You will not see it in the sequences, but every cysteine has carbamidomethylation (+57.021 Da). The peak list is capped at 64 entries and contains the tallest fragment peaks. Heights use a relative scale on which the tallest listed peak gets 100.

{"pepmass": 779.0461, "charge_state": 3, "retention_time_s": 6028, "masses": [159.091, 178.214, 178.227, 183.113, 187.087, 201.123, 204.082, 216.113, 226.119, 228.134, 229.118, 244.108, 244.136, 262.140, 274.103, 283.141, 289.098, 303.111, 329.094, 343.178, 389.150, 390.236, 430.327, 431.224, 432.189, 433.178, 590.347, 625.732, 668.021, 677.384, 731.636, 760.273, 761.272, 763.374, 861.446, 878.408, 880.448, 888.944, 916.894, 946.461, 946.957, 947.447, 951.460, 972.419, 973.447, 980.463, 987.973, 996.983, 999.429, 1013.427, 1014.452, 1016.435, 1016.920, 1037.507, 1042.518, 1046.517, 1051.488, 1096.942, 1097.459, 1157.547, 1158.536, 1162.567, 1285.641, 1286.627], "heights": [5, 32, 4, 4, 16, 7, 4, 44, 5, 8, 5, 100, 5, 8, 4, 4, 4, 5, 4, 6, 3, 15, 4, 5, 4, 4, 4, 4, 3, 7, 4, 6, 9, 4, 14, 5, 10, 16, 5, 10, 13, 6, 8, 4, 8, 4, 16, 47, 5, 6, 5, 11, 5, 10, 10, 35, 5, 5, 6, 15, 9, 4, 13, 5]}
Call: GWVTDGFSSLKDYW[+15.9949]STVKDK
Certainty: 75%
What each peak is:
  159.091 W immonium
  183.113 int(VT-18)
  201.123 int(VT)
  216.113 a2
  244.108 b2
  262.140 y2
  274.103 int(TDG)
  343.178 b3
  390.236 y3
  431.224 y7-18(2+)
  590.347 y5
  677.384 y6
  861.446 y7-18
  888.944 y15(2+)
  946.461 y16(2+)
  946.957 y16(2+)+i
  973.447 b17(2+)
  987.973 y17-18(2+)
  996.983 y17(2+)
  1037.507 b18(2+)
  1042.518 y8
  1046.517 y18(2+)
  1157.547 y9
  1285.641 y10

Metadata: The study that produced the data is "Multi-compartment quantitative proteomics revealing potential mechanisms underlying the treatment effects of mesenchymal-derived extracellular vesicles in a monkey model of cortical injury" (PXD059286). Species sampled: Macaca mulatta. Sample conditions: material: depleted plasma; health: cortical injury of primary motor cortex; time: 14 days after injury (before second infusion). Enzymatic digestion was performed using trypsin. Mass spectrometer Orbitrap Fusion Lumos, fragmentation HCD.